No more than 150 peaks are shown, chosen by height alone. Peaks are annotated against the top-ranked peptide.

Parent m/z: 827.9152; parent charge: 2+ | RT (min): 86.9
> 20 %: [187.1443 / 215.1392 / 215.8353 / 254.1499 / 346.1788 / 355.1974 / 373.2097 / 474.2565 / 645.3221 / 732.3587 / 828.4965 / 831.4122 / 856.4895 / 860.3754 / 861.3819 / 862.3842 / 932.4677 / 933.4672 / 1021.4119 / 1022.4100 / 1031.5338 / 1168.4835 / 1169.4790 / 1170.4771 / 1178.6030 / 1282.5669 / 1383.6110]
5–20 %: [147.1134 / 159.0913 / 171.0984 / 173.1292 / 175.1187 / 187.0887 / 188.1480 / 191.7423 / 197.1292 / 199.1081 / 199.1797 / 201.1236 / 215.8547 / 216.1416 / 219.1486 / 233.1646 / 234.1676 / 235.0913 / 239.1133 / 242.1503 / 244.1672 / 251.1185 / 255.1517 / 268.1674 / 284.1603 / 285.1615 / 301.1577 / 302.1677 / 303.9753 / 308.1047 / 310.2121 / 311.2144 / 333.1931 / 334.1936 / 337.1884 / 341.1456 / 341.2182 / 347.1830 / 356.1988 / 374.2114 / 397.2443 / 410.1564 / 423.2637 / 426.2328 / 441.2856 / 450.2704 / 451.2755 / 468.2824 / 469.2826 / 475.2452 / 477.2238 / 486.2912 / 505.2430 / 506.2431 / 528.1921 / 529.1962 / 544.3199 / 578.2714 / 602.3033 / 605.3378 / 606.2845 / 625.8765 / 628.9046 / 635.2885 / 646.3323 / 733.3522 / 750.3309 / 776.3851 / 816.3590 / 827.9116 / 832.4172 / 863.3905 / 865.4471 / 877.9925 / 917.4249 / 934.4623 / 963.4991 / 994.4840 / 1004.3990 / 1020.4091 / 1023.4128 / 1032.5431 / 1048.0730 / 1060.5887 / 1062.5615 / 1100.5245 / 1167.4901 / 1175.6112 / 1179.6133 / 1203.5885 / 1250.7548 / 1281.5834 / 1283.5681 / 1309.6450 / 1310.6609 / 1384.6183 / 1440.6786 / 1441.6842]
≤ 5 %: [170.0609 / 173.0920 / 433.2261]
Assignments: 215.1392 (b2), 932.4677 (y9), 187.1443 (a2), 1031.5338 (y10), 732.3587 (y7), 474.2565 (y4), 346.1788 (b3), 933.4672 (y9 iso1), 831.4122 (y8), 645.3221 (y6), 1178.6030 (y11), 197.1292 (b2-18), 1032.5431 (y10 iso1), 1179.6133 (y11 iso1), 147.1134 (y1), 1440.6786 (y13), 347.1830 (b3 iso1), 934.4623 (y9 iso2), 1441.6842 (y13 iso1), 1309.6450 (y12), 832.4172 (y8 iso1), 410.1564 (int. MMF), 216.1416 (b2 iso1), 827.9116 (prec^2), 606.2845 (b5-18), 477.2238 (b4), 188.1480 (a2 iso1)
Proposed sequence: TLMMFVTVSGNPTEK
Certainty: 0.98
Molecular formula: C72H119N17O23S2
Calculated mass: 1653.8106 Da
Share of listed intensity explained: 27%
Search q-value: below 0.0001
Source protein: LRP chaperone MESD (MESD, Q3T0U1)
Protein's organism: Bos taurus
Precursor neutral mass: 1653.816 Da
Stretches of unproven order: T1-L2, G10-N11, P12-E14
Another precursor seems to contribute: ASLTLFC[+57.0215]PEEGDWK/2 at m/z 826.89, with 333.1931 (y2), 373.2097 (b4), 486.2912 (b5), 505.2430 (y4), 860.3754 (y7), 1020.4091 (y8)

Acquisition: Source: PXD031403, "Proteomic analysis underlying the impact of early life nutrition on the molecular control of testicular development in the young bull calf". organism=Bos taurus. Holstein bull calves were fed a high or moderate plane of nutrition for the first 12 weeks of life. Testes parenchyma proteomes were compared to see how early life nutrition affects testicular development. Sample conditions: material: testes parenchyma. Enzyme: trypsin. The spectra come from Q Exactive, and fragmentation was by HCD.